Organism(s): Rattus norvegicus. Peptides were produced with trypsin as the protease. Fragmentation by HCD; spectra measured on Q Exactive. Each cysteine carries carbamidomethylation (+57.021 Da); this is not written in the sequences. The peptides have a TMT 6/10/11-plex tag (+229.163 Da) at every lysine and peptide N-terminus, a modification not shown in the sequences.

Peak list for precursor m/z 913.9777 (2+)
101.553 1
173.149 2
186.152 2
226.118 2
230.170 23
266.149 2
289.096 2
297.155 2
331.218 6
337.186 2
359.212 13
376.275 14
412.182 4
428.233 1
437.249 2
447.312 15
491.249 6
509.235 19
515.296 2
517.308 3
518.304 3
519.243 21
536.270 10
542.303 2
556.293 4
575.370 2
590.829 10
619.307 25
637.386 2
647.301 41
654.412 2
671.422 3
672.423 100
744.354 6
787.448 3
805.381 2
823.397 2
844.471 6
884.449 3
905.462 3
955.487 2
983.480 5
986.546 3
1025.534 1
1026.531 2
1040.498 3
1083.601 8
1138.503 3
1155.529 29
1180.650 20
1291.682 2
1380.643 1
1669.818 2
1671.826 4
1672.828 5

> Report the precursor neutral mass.
Result 1825.941 Da; calc: (m/z − 1.00728) × 2.

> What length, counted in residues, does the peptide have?
It has 13 residues.

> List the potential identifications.
ECQPPAAGDPQAK
Confidence: very strong, 99%

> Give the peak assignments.
- 226.118: int(QP)
- 230.170: intact tag
- 266.149: int(PPA)
- 289.096: int(CQ)
- 297.155: int(PQA)
- 331.218: a1
- 337.186: int(PPAA)
- 359.212: b1
- 376.275: y1
- 412.182: int(DPQA)
- 447.312: y2
- 491.249: a2
- 509.235: int(PPAAGD)
- 519.243: b2
- 542.303: y9++
- 575.370: y3
- 590.829: y10++
- 619.307: a3
- 647.301: b3
- 654.412: y4-H2O
- 672.423: y4
- 744.354: b4
- 787.448: y5
- 823.397: b5-H2O
- 844.471: y6
- 905.462: parent-NH3++
- 955.487: a7
- 983.480: b7
- 986.546: y8
- 1040.498: b8
- 1083.601: y9
- 1138.503: b9-NH3
- 1155.529: b9
- 1180.650: y10
- 1291.682: y11-NH3
- 1380.643: b11

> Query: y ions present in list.
y1, y2, y3, y4, y5, y6, y8, y9 and y10.

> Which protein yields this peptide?
TBC1 domain family member 9B (Tbc1d9b, F1LRL4), residues 1109 to 1121 (shared; other genes: 1).

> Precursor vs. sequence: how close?
The calculated m/z comes out at 913.9772, for an error of +0.6 ppm.

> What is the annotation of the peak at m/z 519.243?
mz=519.243; ion=b2; description=the first 2 residues (EC), charge 1+